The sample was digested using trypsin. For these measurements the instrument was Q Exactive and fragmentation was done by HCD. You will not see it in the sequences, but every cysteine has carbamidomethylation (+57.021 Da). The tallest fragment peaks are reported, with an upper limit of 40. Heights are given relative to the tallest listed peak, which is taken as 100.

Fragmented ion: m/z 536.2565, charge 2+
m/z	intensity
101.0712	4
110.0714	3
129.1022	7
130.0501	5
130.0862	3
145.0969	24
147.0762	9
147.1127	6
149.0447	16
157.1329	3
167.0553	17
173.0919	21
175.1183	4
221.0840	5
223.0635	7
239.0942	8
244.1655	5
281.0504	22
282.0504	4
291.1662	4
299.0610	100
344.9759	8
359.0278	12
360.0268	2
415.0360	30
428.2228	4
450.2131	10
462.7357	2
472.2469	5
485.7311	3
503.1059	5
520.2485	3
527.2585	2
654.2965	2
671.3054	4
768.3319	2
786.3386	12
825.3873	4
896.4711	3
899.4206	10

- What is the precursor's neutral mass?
  The neutral mass is 1070.498 Da, from (m/z − 1.00728) × 2.

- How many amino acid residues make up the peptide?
  A total of 10 residues.

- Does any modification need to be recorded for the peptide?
  No modification to report.

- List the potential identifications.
  TALDQDHSGK
Reliability: 99%
Could also be: none in contention

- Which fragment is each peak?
  101.0712 (immonium Q); 110.0714 (immonium H); 129.1022 (y1-H2O); 130.0862 (y1-NH3); 145.0969 (a2); 147.1127 (y1); 173.0919 (b2); 291.1662 (y3); 428.2228 (y4); 450.2131 (y8^2); 485.7311 (y9^2); 671.3054 (y6); 768.3319 (y7-H2O); 786.3386 (y7); 899.4206 (y8)

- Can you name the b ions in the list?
  b2.